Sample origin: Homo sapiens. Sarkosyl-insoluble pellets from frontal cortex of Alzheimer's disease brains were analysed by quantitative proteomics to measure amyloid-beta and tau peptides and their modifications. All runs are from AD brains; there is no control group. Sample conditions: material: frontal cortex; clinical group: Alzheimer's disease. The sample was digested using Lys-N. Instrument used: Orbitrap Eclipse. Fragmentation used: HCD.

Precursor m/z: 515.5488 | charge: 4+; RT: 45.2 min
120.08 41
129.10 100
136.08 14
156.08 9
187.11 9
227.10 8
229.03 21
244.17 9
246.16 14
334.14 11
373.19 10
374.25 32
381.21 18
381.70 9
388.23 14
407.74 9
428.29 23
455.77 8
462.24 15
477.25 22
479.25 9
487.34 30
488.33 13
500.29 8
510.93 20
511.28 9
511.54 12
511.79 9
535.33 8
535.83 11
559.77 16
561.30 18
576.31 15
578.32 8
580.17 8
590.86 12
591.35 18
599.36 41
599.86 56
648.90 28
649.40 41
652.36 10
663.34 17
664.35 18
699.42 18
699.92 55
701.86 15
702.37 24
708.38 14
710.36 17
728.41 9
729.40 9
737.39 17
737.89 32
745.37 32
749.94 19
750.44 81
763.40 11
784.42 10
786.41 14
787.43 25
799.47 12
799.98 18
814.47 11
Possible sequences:
1. KGEFVTTVQQRGAAVIKAR | very high
Modifications: none; Error: -1.8 ppm; Bond coverage: 10 of 18; Protein match: Malate dehydrogenase, cytoplasmic (MDH1, P40925); Taxon: Homo sapiens; Order taken from the database: K1-F4, Q10-A14, A18-R19
Peak identities: immonium F 120.08, y4(2+) 244.17, y2 246.16, int. GEF 334.14, b7-H2O(2+) 373.19, y3 374.25, b4 462.24, y4 487.34, y14(3+) 500.29, precursor-NH3(4+) 511.28, y10(2+) 535.33, y10(2+)+i 535.83, b5 561.30, y11-NH3(2+) 590.86, y11(2+) 599.36, y11(2+)+i 599.86, y12(2+) 648.90, y12(2+)+i 649.40, y13(2+) 699.42, b14(2+) 737.39, y14(2+) 749.94, b7 763.40, y15(2+) 799.47, y15(2+)+i 799.98